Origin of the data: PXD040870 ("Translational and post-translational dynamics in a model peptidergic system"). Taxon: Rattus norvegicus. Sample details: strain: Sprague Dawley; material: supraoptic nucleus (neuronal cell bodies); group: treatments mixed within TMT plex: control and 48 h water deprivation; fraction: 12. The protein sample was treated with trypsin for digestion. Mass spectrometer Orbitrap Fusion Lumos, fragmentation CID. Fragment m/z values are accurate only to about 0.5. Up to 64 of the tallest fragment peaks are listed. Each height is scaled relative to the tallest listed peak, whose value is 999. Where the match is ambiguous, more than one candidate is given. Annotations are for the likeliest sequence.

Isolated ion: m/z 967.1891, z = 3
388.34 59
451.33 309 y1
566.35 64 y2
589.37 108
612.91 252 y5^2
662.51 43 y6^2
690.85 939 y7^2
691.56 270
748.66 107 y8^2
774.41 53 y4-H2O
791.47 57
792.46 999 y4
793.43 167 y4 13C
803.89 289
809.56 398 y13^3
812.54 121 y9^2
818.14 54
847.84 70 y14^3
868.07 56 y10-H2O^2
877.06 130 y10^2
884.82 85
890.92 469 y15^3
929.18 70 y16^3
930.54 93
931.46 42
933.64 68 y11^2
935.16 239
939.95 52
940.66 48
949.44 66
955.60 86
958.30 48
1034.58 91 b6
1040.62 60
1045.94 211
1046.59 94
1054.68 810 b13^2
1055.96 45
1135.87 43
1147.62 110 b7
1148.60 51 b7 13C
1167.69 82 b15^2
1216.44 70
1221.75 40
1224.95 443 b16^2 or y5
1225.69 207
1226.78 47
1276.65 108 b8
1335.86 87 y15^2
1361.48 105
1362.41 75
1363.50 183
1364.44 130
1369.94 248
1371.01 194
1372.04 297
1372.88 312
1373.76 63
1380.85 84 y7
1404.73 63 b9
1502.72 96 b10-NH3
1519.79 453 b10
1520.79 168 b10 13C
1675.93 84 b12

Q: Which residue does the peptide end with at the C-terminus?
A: K, that is, lysine.

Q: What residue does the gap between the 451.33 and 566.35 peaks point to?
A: Gap of 115.02 observed, consistent with residue mass 115.03 for aspartate (D).

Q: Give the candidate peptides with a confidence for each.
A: NDEDQK(tmtpro)IEQDGVK(tmtpro)PEDK(tmtpro)
Certainty: confident, 99%

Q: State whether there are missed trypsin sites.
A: 1 in total, after K6.

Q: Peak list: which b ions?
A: b6, b7, b8, b9, b10, b12, b13 and b15.